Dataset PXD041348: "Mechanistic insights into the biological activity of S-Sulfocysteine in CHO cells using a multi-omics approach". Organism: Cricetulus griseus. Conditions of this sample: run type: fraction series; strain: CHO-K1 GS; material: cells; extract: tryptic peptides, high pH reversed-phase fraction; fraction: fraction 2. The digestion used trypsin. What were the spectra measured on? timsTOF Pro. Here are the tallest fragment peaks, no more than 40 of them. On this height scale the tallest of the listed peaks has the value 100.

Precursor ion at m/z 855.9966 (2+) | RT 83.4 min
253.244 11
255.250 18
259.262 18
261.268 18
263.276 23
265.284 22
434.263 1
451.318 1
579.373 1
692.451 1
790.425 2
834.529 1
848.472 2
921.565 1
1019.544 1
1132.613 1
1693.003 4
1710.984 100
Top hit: (tmtpro)-ELQDSAAIQK(tmtpro)
Confidence: strong
Elemental formula: C62[13C]14H129N15[15N]4O24
Error: -1.3 ppm
Share of listed intensity explained: 49%
Precursor neutral mass: 1709.979 Da
Fragment assignments: parent (1710.984), b4 (790.425), b8 (1132.613), y1 (451.318), y3 (692.451), b7 (1019.544), y2 (579.373), b1 (434.263), y5 (834.529), y6 (921.565)